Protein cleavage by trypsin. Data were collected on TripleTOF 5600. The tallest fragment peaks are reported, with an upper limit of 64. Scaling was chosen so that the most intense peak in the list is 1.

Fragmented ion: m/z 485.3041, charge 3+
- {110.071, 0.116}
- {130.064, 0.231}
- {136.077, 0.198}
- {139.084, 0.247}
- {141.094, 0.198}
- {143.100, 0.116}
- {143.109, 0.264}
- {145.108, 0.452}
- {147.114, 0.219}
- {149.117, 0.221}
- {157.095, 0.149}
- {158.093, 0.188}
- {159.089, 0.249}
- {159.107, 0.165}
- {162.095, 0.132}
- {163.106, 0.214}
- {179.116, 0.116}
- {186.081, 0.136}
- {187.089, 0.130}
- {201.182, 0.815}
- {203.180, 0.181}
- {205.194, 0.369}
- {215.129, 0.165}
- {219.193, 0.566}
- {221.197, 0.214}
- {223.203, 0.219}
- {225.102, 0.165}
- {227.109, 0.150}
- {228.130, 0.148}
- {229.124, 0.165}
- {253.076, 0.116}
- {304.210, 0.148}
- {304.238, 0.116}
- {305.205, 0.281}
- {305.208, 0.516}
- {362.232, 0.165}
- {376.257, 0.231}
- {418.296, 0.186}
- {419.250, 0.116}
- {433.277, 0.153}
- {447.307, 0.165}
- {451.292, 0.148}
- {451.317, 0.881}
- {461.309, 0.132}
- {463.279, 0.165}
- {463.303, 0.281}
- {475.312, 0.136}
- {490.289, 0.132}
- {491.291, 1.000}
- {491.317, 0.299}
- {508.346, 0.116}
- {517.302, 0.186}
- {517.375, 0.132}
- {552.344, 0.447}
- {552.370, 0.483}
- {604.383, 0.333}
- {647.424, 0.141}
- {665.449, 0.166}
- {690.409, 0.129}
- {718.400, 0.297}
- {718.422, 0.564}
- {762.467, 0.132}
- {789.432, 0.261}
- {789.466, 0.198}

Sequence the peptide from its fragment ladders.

The 3+ precursor at m/z 485.3041 corresponds to a neutral mass of 1452.890 Da.

y-ion series, C-terminus onward, starting at 19.018 (water plus a proton):
y1 451.317: +432.299 = K(+304.21)
y2 552.370: +101.053 = T
y3 665.449: +113.079 = L/I
Delta (MH+ - last y): 788.45 = unidentified residues

The b series is read from the N-terminus and starts from a proton (1.007):
b1 491.291: +490.284 = W with the terminal +304.21
b2 604.383: +113.092 = L/I
b3 718.422: +114.039 = N
b4 789.466: +71.044 = A
Gap from the last b ion to MH+ - H2O: 646.42 = unidentified residues

The peptide assignment is (itraq8)-WLNALTK(itraq8), for which the calculated mass is 1452.891 Da. The steps do not tell L from I, so the letters chosen there are not shown by the ladders.

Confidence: 0.99
Peak identities: 159.089 (imm(W)) | 451.317 (y1) | 463.303 (a1) | 491.291 (b1) | 552.370 (y2) | 604.383 (b2) | 665.449 (y3) | 718.422 (b3) | 789.466 (b4)